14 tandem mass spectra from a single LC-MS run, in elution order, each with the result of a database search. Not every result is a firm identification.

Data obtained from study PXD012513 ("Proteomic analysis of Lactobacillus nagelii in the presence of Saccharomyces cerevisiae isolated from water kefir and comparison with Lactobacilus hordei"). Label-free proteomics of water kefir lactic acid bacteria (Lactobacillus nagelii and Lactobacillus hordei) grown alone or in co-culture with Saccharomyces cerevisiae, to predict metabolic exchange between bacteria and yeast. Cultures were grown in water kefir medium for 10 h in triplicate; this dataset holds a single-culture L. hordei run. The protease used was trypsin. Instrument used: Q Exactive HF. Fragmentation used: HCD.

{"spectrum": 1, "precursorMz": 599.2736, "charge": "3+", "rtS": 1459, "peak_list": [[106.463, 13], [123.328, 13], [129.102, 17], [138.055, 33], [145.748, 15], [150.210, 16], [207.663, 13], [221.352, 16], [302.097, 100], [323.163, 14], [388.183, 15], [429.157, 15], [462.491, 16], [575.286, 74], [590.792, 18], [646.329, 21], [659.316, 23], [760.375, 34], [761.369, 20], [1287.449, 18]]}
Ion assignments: 575.286 is y5, 646.329 is y6 +A, 760.375 is y7 +N, 659.316 is b6
Plausible peptides:
* KGEMVNM[+15.9949]ETNANGQTR: 0.80
* KGEM[+15.9949]VNMETNANGQTR: 0.05
Same sequence; the site is what is uncertain.

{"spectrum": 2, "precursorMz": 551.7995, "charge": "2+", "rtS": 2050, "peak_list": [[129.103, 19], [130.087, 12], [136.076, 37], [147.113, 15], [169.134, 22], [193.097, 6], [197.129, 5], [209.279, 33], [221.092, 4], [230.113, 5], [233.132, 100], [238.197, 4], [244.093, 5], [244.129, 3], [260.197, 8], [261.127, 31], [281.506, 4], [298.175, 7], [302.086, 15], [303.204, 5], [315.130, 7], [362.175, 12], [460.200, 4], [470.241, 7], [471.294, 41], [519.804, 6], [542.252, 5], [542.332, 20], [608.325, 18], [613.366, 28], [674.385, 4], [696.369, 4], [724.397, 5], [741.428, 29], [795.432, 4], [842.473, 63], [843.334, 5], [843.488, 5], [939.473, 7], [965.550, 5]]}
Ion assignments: 147.113 is y1 +K, 303.204 is y3 +GV, 471.294 is y5 +PA, 542.332 is y6 +A, 613.366 is y7 +A, 741.428 is y8 +Q, 842.473 is y9 +T, 261.127 is b2 +M[+15.9949]I, 362.175 is b3 +T, 129.103 is y1-H2O, 130.087 is y1-NH3, 724.397 is y8-NH3, 197.129 is b2-CH4SO, 298.175 is b3-CH4SO, 939.473 is b10-NH3, 233.132 is a2, 519.804 is prec-CH4SO^2+, 230.113 is int(TQ)
Plausible peptides:
* M[+15.9949]ITQAAPAGVK: 0.99

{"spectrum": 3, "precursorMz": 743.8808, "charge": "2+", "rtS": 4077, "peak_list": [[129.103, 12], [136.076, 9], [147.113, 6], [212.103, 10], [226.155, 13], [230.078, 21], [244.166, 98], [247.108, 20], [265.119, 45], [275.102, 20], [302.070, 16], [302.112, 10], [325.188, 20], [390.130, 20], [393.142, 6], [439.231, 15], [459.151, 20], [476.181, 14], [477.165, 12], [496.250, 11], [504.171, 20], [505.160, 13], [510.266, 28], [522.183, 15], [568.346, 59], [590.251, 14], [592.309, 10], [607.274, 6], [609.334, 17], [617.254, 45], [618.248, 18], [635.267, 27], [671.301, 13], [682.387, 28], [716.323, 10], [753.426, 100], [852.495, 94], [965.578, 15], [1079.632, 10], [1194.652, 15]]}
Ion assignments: 147.113 is y1 +K, 244.166 is y2 +P, 568.346 is y5 +PNI, 682.387 is y6 +N, 753.426 is y7 +A, 852.495 is y8 +V, 965.578 is y9 +L, 1079.632 is y10 +N, 1194.652 is y11 +D, 522.183 is b4, 635.267 is b5 +L, 129.103 is y1-H2O, 226.155 is y2-H2O, 275.102 is b2-H2O, 390.130 is b3-H2O, 504.171 is b4-H2O, 505.160 is b4-NH3, 617.254 is b5-H2O, 716.323 is b6-H2O, 265.119 is a2, 607.274 is a5, 212.103 is int(NP), 230.078 is int(DN), 325.188 is int(PNI), 393.142 is int(YDN), 439.231 is int(NPNI), 136.076 is Y immonium
Plausible peptides:
* EYDNLVANPNIPK: 0.99

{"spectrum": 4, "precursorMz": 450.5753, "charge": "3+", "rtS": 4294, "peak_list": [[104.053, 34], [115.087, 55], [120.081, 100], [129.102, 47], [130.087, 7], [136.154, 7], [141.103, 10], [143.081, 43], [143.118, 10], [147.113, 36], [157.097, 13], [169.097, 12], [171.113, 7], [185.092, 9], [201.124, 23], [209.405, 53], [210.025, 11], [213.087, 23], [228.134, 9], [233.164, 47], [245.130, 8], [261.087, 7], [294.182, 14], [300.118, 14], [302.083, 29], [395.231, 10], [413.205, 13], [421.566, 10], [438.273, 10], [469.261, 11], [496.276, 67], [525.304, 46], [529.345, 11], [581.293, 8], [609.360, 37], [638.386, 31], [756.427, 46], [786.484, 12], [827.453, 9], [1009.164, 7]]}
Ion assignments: 147.113 is y1 +K, 438.273 is y3 +YK, 525.304 is y4 +S, 638.386 is y5 +L, 469.261 is y8^2+ +PAM, 421.566 is y11^3+ +PDL, 185.092 is b2 +SP, 300.118 is b3 +D, 413.205 is b4 +L, 581.293 is b6 +PA, 129.102 is y1-H2O, 130.087 is y1-NH3, 157.097 is a2, 104.053 is M immonium
Plausible peptides:
* SPDLPAMLSYKK: 0.99
Apparently also in the isolation window: AAFITTFK, 2+, precursor 449.75. Ions: 143.081 is b2, 294.182 is y2, 395.231 is y3, 496.276 is y4, 609.360 is y5, 756.427 is y6

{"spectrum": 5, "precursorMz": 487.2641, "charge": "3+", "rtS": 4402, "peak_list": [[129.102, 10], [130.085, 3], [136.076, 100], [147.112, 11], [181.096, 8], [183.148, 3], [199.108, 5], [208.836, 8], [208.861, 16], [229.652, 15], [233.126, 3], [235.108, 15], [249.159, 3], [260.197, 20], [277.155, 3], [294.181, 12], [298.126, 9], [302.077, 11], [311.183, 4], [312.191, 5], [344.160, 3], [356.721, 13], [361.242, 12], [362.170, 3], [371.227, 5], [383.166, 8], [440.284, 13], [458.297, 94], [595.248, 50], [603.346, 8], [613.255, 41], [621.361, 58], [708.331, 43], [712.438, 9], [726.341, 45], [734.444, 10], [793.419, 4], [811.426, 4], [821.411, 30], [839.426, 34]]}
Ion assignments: 147.112 is y1 +K, 260.197 is y2 +L, 361.242 is y3 +T, 458.297 is y4 +P, 229.652 is y4^2+, 621.361 is y5 +Y, 311.183 is y5^2+, 734.444 is y6 +L, 613.255 is b5, 726.341 is b6 +L, 839.426 is b7 +L, 129.102 is y1-H2O, 130.085 is y1-NH3, 440.284 is y4-H2O, 603.346 is y5-H2O, 383.166 is b3-H2O, 595.248 is b5-H2O, 298.126 is b5-H2O^2+, 708.331 is b6-H2O, 821.411 is b7-H2O, 811.426 is a7, 181.096 is int(PT-H2O), 199.108 is int(PT), 249.159 is int(LY-CO), 277.155 is int(LY), 294.181 is int(PTL-H2O), 312.191 is int(PTL), 344.160 is int(YPT-H2O), 362.170 is int(YPT), 136.076 is Y immonium
Plausible peptides:
* EDRPDLLYPTLK: 0.99

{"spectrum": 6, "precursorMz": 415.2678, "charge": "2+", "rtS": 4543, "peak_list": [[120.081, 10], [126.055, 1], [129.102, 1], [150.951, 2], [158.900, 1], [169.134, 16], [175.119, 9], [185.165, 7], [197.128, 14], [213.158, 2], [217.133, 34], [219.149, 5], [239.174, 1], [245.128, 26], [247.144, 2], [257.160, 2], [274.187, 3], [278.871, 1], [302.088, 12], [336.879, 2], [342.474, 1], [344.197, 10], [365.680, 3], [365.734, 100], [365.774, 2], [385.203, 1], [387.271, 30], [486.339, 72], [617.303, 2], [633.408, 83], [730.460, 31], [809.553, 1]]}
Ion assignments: 175.119 is y1 +R, 274.187 is y2 +V, 387.271 is y3 +I, 486.339 is y4 +V, 633.408 is y5 +F, 730.460 is y6 +P, 365.734 is y6^2+, 197.128 is b2 +VP, 344.197 is b3 +F, 257.160 is y2-NH3, 169.134 is a2, 185.165 is int(VI-CO), 213.158 is int(VI), 217.133 is int(PF-CO), 219.149 is int(FV-CO), 245.128 is int(PF), 247.144 is int(FV), 120.081 is F immonium
Plausible peptides:
* VPFVIVR: 0.99

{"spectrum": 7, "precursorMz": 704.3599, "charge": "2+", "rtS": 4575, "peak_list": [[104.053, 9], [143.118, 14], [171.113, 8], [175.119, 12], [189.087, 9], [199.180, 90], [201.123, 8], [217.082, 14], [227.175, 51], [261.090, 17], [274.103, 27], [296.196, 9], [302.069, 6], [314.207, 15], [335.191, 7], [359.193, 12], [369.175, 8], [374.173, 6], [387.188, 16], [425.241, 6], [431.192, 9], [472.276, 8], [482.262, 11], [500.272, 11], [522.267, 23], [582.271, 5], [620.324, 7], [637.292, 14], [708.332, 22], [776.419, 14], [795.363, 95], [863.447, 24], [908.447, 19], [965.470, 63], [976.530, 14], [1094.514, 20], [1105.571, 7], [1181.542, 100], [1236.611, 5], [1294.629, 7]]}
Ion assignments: 175.119 is y1 +R, 522.267 is y4 +AFE, 637.292 is y5 +D, 708.332 is y6 +A, 795.363 is y7 +S, 908.447 is y8 +I, 965.470 is y9 +G, 1094.514 is y10 +E, 1181.542 is y11 +S, 1294.629 is y12 +L, 227.175 is b2 +IL, 314.207 is b3 +S, 500.272 is b5 +EG, 582.271 is y11-H2O^2+, 296.196 is b3-H2O, 425.241 is b4-H2O, 482.262 is b5-H2O, 199.180 is a2, 472.276 is a5, 143.118 is int(GI-CO), 171.113 is int(GI), 189.087 is int(SE-CO), 201.123 is int(LS), 217.082 is int(SE), 274.103 is int(SEG), 387.188 is int(LSEG)
Plausible peptides:
* ILSEGISADAFER: 0.99

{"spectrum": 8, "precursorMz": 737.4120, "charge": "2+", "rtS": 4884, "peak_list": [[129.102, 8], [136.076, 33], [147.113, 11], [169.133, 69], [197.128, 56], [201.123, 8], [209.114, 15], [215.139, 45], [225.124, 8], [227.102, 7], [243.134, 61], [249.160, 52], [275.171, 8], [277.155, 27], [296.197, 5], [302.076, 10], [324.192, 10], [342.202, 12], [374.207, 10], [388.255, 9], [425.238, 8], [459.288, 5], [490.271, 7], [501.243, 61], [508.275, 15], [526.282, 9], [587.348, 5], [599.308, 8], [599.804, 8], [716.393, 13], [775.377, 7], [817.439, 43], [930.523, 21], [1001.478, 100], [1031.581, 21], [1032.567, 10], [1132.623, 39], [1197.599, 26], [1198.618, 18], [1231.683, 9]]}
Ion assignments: 147.113 is y1 +K, 275.171 is y2 +Q, 388.255 is y3 +L, 459.288 is y4 +A, 587.348 is y5 +Q, 716.393 is y6 +E, 817.439 is y7 +T, 930.523 is y8 +I, 1031.581 is y9 +T, 1132.623 is y10 +T, 1231.683 is y11 +V, 243.134 is b2 +EL, 342.202 is b3 +V, 129.102 is y1-H2O, 225.124 is b2-H2O, 324.192 is b3-H2O, 425.238 is b4-H2O, 526.282 is b5-H2O, 215.139 is a2
Plausible peptides:
* ELVTTITEQALQK: 0.99
Apparently also in the isolation window: YLPVPEELDEAAK, 2+, precursor 737.38. Ions: 277.155 is b2, 374.207 is b3, 775.377 is y7, 1001.478 is y9, 1197.599 is y11

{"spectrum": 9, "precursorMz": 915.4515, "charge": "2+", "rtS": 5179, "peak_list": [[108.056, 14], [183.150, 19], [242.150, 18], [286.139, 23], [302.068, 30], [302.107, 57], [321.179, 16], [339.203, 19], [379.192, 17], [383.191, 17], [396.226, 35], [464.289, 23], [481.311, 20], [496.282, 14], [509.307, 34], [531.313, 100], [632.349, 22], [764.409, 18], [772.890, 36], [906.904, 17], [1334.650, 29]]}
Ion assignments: 321.179 is y3 +SSK, 531.313 is y5 +PL, 632.349 is y6 +T, 1334.650 is y12, 772.890 is y14^2+ +PL, 286.139 is b3 +LGD, 383.191 is b4 +P, 496.282 is b5 +L
Plausible peptides:
* LGDPLDEDTELTPLSSK: 0.90

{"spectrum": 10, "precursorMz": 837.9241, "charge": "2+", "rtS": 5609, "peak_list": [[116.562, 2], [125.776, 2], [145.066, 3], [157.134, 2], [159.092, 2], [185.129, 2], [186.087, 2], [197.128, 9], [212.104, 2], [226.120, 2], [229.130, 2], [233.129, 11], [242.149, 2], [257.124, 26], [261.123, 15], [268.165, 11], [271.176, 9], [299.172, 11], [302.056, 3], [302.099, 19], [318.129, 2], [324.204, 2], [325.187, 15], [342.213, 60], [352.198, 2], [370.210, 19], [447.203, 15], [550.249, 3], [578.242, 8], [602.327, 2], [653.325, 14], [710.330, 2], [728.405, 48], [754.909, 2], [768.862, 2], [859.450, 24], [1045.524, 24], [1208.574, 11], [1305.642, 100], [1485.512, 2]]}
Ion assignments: 728.405 is y7, 859.450 is y8 +M, 1045.524 is y9 +W, 1305.642 is y11 +PY, 653.325 is y11^2+, 257.124 is b4, 370.210 is b5 +L, 271.176 is y2-NH3, 352.198 is b5-H2O, 229.130 is a4, 342.213 is a5, 186.087 is int(GAG), 212.104 is int(PN), 233.129 is int(PY-CO), 242.149 is int(AGL), 261.123 is int(PY), 268.165 is int(GLP), 299.172 is int(GAGL), 318.129 is int(WM), 447.203 is int(PYW), 578.242 is int(PYWM), 159.092 is W immonium
Plausible peptides:
* AGAGLPYWMPNGATIR: 0.90

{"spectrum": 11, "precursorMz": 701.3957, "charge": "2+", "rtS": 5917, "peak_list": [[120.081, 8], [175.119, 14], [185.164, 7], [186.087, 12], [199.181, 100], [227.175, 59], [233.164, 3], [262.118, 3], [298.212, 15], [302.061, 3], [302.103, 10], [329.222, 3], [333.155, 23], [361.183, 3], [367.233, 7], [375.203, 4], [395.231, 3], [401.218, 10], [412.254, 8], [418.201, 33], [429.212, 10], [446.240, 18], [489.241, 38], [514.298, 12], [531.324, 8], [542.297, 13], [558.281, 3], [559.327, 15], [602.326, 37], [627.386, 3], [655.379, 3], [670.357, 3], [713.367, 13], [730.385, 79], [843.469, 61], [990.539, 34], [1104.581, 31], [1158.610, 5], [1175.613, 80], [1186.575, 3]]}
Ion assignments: 175.119 is y1 +R, 361.183 is y3 +AD, 418.201 is y4 +G, 489.241 is y5 +A, 602.326 is y6 +L, 730.385 is y7 +Q, 843.469 is y8 +I, 990.539 is y9 +F, 1104.581 is y10 +N, 1175.613 is y11 +A, 227.175 is b2 +LI, 298.212 is b3 +A, 412.254 is b4 +N, 559.327 is b5 +F, 395.231 is b4-NH3, 542.297 is b5-NH3, 655.379 is b6-NH3, 199.181 is a2, 186.087 is int(AN), 262.118 is int(NF), 333.155 is int(ANF), 375.203 is int(NFI), 446.240 is int(IANF), 120.081 is F immonium
Plausible peptides:
* LIANFIQLAGADR: 0.80
* LIANFLQLAGADR: 0.20
I/L variants: identical fragment masses.

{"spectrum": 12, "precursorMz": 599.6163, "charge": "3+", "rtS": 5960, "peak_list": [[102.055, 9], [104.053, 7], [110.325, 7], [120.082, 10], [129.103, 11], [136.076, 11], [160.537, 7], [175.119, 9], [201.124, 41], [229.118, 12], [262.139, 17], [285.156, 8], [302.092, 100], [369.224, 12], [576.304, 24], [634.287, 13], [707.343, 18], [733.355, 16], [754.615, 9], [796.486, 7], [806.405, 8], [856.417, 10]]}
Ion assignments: 262.139 is y2 +KD, 576.304 is y5 +SQV, 707.343 is y6 +M, 806.405 is y7 +V, 634.287 is b5, 733.355 is b6 +V, 102.055 is E immonium, 104.053 is M immonium, 120.082 is F immonium
Plausible peptides:
* KEDNFVEEVMSQVKD: 0.90

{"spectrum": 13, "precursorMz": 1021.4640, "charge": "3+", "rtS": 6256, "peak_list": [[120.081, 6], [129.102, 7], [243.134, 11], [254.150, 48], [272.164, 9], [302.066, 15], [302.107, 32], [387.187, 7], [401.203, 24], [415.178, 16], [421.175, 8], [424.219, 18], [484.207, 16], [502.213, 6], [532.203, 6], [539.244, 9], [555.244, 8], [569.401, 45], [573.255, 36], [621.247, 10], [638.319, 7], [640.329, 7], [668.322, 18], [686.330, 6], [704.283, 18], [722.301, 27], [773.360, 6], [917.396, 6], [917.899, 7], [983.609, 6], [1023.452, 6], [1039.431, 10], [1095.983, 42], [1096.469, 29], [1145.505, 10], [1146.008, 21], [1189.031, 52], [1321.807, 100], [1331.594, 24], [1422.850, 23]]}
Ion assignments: 424.219 is y3 +YNK, 539.244 is y4 +D, 638.319 is y5 +V, 917.396 is y15^2+, 1039.431 is y17^2+ +ED, 1095.983 is y18^2+ +I, 1145.505 is y19^2+ +V, 1189.031 is y20^2+ +S, 1331.594 is y23^2+ +GDI, 272.164 is b3 +ASL, 401.203 is b4 +E, 573.255 is b6 +GD, 686.330 is b7 +I, 773.360 is b8 +S, 129.102 is y1-H2O, 254.150 is b3-H2O, 555.244 is b6-H2O, 668.322 is b7-H2O, 243.134 is int(LE), 387.187 is int(SLEG), 917.899 is y15^2+ 13C, 1146.008 is y19^2+ 13C
Plausible peptides:
* ASLEGDISVIEDNVEDDTHEQQVDYNK: 0.90
Apparently also in the isolation window: SGFEEATPIQAETIPLVLK, 2+, precursor 1022.06. Ions: 421.175 is b4, 569.401 is y5, 722.301 is b7, 983.609 is y9, 1321.807 is y12, 1422.850 is y13

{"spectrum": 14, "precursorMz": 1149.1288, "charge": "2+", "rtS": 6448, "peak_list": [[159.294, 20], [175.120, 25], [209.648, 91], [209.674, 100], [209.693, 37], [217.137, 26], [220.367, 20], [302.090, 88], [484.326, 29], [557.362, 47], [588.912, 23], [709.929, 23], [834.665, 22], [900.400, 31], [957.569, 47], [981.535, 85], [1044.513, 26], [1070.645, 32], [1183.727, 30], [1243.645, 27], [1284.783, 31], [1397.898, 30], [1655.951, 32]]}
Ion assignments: 557.362 is y5, 957.569 is y9, 1070.645 is y10 +I, 1183.727 is y11 +L, 1284.783 is y12 +T, 1397.898 is y13 +L, 1655.951 is y15 +EE, 900.400 is b8
Plausible peptides:
* NLDEAVEELTLISGQKPVITK: 0.90